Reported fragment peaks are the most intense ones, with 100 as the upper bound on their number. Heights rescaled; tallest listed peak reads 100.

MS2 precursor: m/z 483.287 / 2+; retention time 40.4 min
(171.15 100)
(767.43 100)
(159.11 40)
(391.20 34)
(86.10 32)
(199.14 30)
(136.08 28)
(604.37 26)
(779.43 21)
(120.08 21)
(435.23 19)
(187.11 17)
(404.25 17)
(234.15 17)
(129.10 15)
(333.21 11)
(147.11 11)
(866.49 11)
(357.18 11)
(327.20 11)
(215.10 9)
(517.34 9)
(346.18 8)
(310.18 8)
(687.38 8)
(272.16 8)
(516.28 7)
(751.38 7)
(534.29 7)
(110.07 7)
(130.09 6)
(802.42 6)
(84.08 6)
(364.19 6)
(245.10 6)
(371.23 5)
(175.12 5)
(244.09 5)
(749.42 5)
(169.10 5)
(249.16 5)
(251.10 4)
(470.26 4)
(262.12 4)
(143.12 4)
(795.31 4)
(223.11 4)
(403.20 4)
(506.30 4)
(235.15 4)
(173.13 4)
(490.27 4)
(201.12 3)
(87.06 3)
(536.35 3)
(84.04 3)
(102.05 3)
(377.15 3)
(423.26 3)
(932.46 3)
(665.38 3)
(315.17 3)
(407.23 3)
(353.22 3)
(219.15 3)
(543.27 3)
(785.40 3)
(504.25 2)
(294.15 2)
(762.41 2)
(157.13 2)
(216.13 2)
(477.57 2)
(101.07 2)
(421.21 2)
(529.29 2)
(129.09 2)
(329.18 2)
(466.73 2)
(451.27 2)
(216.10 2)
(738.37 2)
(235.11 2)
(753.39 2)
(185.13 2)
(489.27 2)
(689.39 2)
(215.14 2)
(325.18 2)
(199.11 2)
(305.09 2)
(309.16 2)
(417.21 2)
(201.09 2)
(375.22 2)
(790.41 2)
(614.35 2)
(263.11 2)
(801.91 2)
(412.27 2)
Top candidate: VVYSIAVSK (near certain, 99%)
PTMs: none; Chemical formula: C45H76N10O13; Protein match: Mitochondrial inner membrane translocase TIM44, putative (TGME49_227830, S8EXW3); Residues: 563-571; Organism: Toxoplasma gondii; Stretches of unproven order: none
Assigned peaks: {"84.08": "Imm-K-NH3", "86.10": "Imm-L/I", "129.10": "y1-H2O", "130.09": "y1-NH3", "136.08": "Imm-Y", "147.11": "y1", "157.13": "internal IA-CO", "159.11": "internal VS-CO", "169.10": "internal VS-H2O", "171.15": "a2", "173.13": "internal SI-CO", "185.13": "internal IA", "187.11": "internal VS", "199.14": "b2", "201.12": "internal SI", "216.13": "y2-H2O", "223.11": "internal YS-CO", "234.15": "y2", "251.10": "internal YS", "272.16": "internal SIA", "333.21": "y3", "346.18": "internal YSI-H2O", "364.19": "internal YSI", "371.23": "internal SIAV", "404.25": "y4", "435.23": "internal YSIA", "517.34": "y5", "604.37": "y6", "749.42": "y7-H2O", "767.43": "y7", "866.49": "y8"}

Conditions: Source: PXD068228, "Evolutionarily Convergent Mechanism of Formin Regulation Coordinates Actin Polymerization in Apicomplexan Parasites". Taxon: Toxoplasma gondii ME49. Recorded for this sample: strain: ME49; extract: in-gel tryptic digest. Enzyme used for proteolysis: trypsin. Tandem mass spectra were obtained on Orbitrap Eclipse.